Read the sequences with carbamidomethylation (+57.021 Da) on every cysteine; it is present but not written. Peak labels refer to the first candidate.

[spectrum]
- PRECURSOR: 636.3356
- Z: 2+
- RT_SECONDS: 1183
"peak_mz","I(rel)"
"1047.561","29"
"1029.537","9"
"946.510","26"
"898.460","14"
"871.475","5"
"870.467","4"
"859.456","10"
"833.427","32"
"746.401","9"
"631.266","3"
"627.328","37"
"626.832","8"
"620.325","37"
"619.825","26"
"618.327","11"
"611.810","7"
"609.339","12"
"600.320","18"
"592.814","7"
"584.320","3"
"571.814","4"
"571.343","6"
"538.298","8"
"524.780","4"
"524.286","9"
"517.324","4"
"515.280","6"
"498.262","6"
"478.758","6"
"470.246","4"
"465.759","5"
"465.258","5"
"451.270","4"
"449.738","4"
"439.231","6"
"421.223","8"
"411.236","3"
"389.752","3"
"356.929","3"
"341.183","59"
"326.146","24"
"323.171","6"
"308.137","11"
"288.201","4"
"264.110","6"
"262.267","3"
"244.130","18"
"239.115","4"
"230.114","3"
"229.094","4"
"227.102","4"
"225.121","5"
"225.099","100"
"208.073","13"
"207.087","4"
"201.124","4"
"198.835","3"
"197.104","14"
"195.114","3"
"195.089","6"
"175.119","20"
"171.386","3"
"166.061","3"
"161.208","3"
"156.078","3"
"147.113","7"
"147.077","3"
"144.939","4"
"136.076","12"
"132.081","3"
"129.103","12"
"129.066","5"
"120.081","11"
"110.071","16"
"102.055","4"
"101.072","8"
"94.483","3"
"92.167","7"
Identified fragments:
225.099	b2
627.328	parent-H2O^2
833.427	y7
1047.561	y9
946.510	y8
326.146	b3
175.119	y1
110.071	H immonium
197.104	a2
136.076	Y immonium
609.339	y5
308.137	b3-H2O
746.401	y6
524.286	y9^2
1029.537	y9-H2O
421.223	b4-H2O
538.298	y4
592.814	y10^2
515.280	y9-H2O^2
439.231	b4
239.115	internal HT
288.201	y2
201.124	internal LS
451.270	y3
207.087	b2-H2O
411.236	a4
Proposed peptide: SHTLSHASYLR
Est. probability: 99%
Alternative assignments: none
Modified residues: none | Theoretical neutral mass: 1270.6418 Da | Explained intensity: 50% | Bond coverage: 10 of 10 | From protein: Ankyrin-2 (Ank2, Q8C8R3)

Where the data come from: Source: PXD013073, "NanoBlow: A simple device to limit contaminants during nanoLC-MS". organism=Mus musculus. Digestion was done with trypsin. The measurements used Q Exactive as the mass spectrometer and HCD for fragmentation.